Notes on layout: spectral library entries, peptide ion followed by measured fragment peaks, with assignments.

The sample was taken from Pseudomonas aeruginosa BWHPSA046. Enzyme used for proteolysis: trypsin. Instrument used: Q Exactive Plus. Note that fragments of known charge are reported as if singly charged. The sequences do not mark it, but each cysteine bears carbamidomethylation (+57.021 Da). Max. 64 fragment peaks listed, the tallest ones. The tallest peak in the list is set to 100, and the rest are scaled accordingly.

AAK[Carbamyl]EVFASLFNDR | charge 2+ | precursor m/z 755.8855
(115.087,3) = a2
(120.081,11) = immonium F
(127.087,13)
(129.102,10)
(133.060,3)
(143.081,4) = b2
(144.113,4)
(147.113,6)
(157.134,13)
(175.119,13) = y1
(185.128,25)
(217.082,3)
(217.134,7)
(218.152,3)
(244.093,15)
(245.128,11)
(252.134,5)
(270.109,4)
(284.124,7)
(286.175,4)
(297.155,7) = b3-NH3
(301.152,3)
(314.182,17) = b3
(315.130,12)
(344.197,6)
(383.194,8)
(386.206,3)
(400.224,4)
(401.204,6)
(403.233,6)
(404.189,3) = y3
(426.196,9) = b4-NH3
(443.226,9) = b4
(494.272,3)
(525.265,4) = b5-NH3
(551.256,12) = y4
(630.347,21)
(663.375,4)
(708.403,4)
(751.373,29) = y6
(765.425,54)
(777.413,11)
(807.364,4)
(822.410,36) = y7
(831.325,5)
(833.415,12)
(864.495,23)
(907.434,3)
(930.384,4)
(932.485,6)
(969.477,84) = y8
(1005.524,3)
(1011.557,13)
(1068.546,44) = y9
(1091.562,6)
(1108.614,100)
(1179.581,4) = y10-H2O
(1197.590,38) = y10
(1220.595,3)
(1223.645,10)
(1324.691,8)
(1326.671,10)
(1395.714,3)
(1467.758,4)
Confidence in the match: 90%

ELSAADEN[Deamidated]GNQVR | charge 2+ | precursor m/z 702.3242
(101.071,5) = immonium Q
(102.056,7) = a1
(110.072,7)
(127.087,5)
(129.102,8)
(131.082,6) = int SA-CO
(136.076,11)
(159.076,25) = int SA
(175.119,28) = y1
(178.053,5)
(197.129,15)
(200.103,3)
(215.139,58) = a2
(218.151,15)
(225.124,12) = b2-H2O
(230.114,7) = int SAA
(232.141,12)
(243.133,38) = b2
(245.078,8) = int DE
(246.156,3)
(254.150,5)
(258.108,5) = int AAD
(274.186,13) = y2
(294.145,14)
(312.155,31) = b3-H2O
(330.165,11) = b3
(331.234,8)
(337.188,12)
(345.139,7) = int SAAD
(355.198,4)
(359.158,5)
(361.183,42)
(365.181,24)
(372.176,33)
(383.193,18) = b4-H2O
(402.248,5) = y3
(432.210,18)
(443.211,6)
(454.232,4) = b5-H2O
(457.262,8)
(460.277,14)
(485.262,10)
(516.287,4) = y4
(556.296,6)
(560.279,16)
(572.757,3)
(573.310,37) = y5
(617.301,5)
(659.425,45)
(667.347,3)
(685.395,19)
(688.336,60) = y6
(786.405,11)
(799.359,10)
(817.377,65) = y7
(822.401,5)
(885.592,3)
(914.400,4) = y8-H2O
(932.402,100) = y8
(986.410,6) = y9-NH3
(1003.445,80) = y9
(1074.481,38) = y10
(1161.510,59) = y11
(1163.494,4)
Confidence in the match: 99%